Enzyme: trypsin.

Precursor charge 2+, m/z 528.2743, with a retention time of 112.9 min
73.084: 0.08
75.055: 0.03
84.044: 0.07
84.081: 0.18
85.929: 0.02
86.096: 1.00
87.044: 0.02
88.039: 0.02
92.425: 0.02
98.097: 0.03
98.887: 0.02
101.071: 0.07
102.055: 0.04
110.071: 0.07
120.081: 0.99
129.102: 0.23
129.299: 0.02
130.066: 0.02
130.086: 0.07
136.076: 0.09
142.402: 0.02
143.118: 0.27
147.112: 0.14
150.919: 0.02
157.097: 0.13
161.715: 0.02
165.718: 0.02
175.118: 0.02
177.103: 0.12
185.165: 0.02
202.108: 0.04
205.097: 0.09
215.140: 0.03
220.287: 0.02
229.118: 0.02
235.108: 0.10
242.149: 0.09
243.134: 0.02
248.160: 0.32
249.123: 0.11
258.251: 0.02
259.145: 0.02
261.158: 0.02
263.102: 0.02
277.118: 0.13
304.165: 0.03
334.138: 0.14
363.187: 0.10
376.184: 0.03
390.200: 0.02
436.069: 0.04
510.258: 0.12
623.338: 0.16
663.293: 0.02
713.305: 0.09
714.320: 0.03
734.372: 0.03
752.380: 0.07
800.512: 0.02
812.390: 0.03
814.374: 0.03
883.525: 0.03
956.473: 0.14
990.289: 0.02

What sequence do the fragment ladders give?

The neutral mass calculated from the precursor m/z 528.2743 and charge 2+ is 1054.534 Da.

y series from the C-terminal end, starting value H2O + H+ (19.018):
y1 147.112: +128.094 = K
y2 248.160: +101.048 = T
y3 363.187: +115.027 = D
y4 510.258: +147.071 = F
y5 623.338: +113.080 = L/I
y6 752.380: +129.042 = E
y8 956.473: +204.093 = a gap that may be F + G (this step gives no order)
Last y -> MH+ (whole peptide): 99.07 = V

The b ions, taken from the N-terminus, build up from a proton (1.007):
b? 157.097: +156.090 = a gap that may be R, or G + V (this step gives no order)
b? 304.165: +147.068 = F

Between the cleavages of b 157.097 and y 956.473, by the precursor mass: 57.02 = G

The spectrum is assigned to VGFEIFDTK, calculated mass 1054.534 Da. Note that the steps do not separate L from I.

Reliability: almost certain, 99%
Explained peaks:
* 86.096 = imm L/I
* 120.081 = imm F
* 248.160 = y2
* 129.102 = a2
* 84.081 = imm K-NH3
* 623.338 = y5
* 334.138 = internal-GFE
* 147.112 = y1
* 956.473 = y8
* 277.118 = internal-FE
* 157.097 = b2
* 177.103 = internal-GF-CO
* 510.258 = y4
* 249.123 = internal-FE-CO
* 235.108 = internal-FD-CO
* 363.187 = y3
* 205.097 = internal-GF
* 130.086 = y1-NH3
* 752.380 = y6
* 84.044 = imm E-H2O
* 102.055 = imm E
* 215.140 = internal-EI-CO
* 734.372 = y6-H2O
* 376.184 = internal-IFD
* 304.165 = b3
* 390.200 = internal-FEI
* 261.158 = internal-IF
* 263.102 = internal-FD
* 243.134 = internal-EI
* 88.039 = imm D